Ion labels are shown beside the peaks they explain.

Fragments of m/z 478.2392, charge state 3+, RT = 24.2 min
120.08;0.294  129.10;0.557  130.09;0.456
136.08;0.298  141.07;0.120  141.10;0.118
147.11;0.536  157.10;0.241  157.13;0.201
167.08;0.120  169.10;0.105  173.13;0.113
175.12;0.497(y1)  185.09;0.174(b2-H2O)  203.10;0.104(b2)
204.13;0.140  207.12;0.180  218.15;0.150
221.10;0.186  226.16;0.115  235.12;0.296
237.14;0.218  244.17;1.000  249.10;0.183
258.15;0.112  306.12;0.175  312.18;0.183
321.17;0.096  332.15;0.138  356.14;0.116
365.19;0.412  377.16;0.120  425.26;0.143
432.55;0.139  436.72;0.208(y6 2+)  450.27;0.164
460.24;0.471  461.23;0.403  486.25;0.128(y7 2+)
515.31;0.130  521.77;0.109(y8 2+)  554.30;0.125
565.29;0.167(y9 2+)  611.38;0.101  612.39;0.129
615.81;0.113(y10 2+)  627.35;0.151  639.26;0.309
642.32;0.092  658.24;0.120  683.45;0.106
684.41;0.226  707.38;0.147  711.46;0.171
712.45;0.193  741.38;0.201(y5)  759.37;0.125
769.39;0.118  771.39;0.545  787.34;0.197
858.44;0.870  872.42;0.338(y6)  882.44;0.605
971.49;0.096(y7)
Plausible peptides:
1. TTTSAVMVH[+57.0215]C[+57.0215]LR (tentative, 40%)
Neutral mass: 1431.696 Da

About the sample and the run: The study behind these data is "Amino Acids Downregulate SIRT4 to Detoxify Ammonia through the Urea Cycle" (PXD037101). Taxon: Mus musculus. The study asks how amino acids regulate ammonia removal and shows that SIRT4 removes lysine carbamylation from ornithine transcarbamylase (OTC K307) to inactivate it. These two runs are carbamyl-lysine-enriched peptide analyses of mouse liver, used to screen for carbamylated proteins. Protease: trypsin. Fragmentation: HCD; instrument: Orbitrap Fusion Lumos.